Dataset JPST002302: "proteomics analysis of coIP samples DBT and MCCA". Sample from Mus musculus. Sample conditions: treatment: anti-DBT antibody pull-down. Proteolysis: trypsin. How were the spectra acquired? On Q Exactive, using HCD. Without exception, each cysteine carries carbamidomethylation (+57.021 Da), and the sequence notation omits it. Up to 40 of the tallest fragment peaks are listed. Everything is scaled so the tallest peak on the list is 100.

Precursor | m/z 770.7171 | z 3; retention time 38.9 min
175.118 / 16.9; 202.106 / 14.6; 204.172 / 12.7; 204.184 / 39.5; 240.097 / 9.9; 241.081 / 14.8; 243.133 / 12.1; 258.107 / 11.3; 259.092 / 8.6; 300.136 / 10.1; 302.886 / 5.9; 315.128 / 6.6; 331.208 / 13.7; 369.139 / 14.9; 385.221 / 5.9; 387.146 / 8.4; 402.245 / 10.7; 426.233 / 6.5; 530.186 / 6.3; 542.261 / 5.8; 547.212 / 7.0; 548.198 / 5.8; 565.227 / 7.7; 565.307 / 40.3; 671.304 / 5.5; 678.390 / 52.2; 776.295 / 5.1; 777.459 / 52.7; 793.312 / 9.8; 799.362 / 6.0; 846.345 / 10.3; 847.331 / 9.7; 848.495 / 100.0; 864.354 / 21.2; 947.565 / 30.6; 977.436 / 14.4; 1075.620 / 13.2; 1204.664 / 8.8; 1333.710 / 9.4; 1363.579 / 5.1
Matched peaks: 175.118: y1, 331.208: y3, 402.245: y4, 565.307: y5, 678.390: y6, 777.459: y7, 848.495: y8, 947.565: y9, 1075.620: y10, 1204.664: y11, 1333.710: y12, 315.128: b3, 565.227: b5, 793.312: b7, 864.354: b8, 977.436: b9, 1363.579: b12, 385.221: y4-NH3, 547.212: b5-H2O, 548.198: b5-NH3, 776.295: b7-NH3, 846.345: b8-H2O, 847.331: b8-NH3, 240.097: int(EQ-H2O), 241.081: int(EE-H2O), 243.133: int(IE), 258.107: int(EQ), 259.092: int(EE), 300.136: int(PMA), 542.261: int(PMAIE), 671.304: int(PMAIEE)
Proposed peptide: QGQ[+0.9840]YSPMAIEEQVAVIYAGVR, probable, 90%
Chemical formula: C102H160N26O33S; Theoretical neutral mass: 2309.1362 Da; Matched intensity: 82%; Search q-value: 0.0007; Source protein: ATP synthase F(1) complex subunit alpha, mitochondrial (Atp5f1a, Q03265); Position in protein: 473-493; Taxon: Mus musculus; Residues whose order the peaks leave open: Q1-Q3, Y4-S5, P6-M7, G19-V20